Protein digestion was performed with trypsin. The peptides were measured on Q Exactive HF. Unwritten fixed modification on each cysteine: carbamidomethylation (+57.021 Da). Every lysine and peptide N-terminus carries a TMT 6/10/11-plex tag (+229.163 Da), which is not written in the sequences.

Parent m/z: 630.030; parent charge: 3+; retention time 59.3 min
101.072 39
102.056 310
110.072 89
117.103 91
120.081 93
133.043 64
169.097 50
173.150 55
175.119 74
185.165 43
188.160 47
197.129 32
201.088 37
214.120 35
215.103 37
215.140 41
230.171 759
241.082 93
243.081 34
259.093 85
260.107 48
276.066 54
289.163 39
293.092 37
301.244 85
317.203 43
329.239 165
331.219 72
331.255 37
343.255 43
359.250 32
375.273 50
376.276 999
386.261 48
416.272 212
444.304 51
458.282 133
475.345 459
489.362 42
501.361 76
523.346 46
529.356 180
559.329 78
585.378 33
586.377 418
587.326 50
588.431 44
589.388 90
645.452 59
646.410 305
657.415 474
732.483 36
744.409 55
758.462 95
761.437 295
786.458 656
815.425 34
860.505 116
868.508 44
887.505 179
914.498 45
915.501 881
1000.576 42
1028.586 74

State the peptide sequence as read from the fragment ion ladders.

The precursor is at m/z 630.030, its charge is 3+, and its neutral mass is 1887.068 Da.

y series (read from the C-terminus; start 19.018, water plus a proton):
y1 376.276: +357.258 = K(+229.16)
y2 475.345: +99.069 = V
y3 589.388: +114.043 = N
y4 646.410: +57.022 = G
y5 761.437: +115.027 = D
y6 860.505: +99.068 = V
Difference between MH+ and the last y ion: 1027.57 = a gap that this step does not resolve

b ladder (N-terminus first), start = proton (1.007):
b1 329.239: +328.232 = V with the terminal +229.16
b2 416.272: +87.033 = S
b3 529.356: +113.084 = L/I
b4 586.377: +57.021 = G
b5 657.415: +71.038 = A
b6 786.458: +129.043 = E
b7 915.501: +129.043 = E
b8 1028.586: +113.085 = L/I

The spectrum matches VSIGAEEIVDGNVK, whose calculated mass is 1887.072 Da. Note that the steps do not separate L from I.

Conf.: fairly confident
Labelled peaks:
- 102.056: Imm-E
- 201.088: int. AE
- 214.120: int. NV
- 215.103: int. VD
- 230.171: cleaved tag
- 241.082: int. EE-H2O
- 259.093: int. EE
- 301.244: a1
- 329.239: b1
- 359.250: y1-NH3
- 376.276: y1
- 416.272: b2
- 475.345: y2
- 501.361: a3
- 529.356: b3
- 586.377: b4
- 589.388: y3
- 646.410: y4
- 657.415: b5
- 744.409: y5-NH3
- 758.462: a6
- 761.437: y5
- 786.458: b6
- 860.505: y6
- 887.505: a7
- 915.501: b7
- 1028.586: b8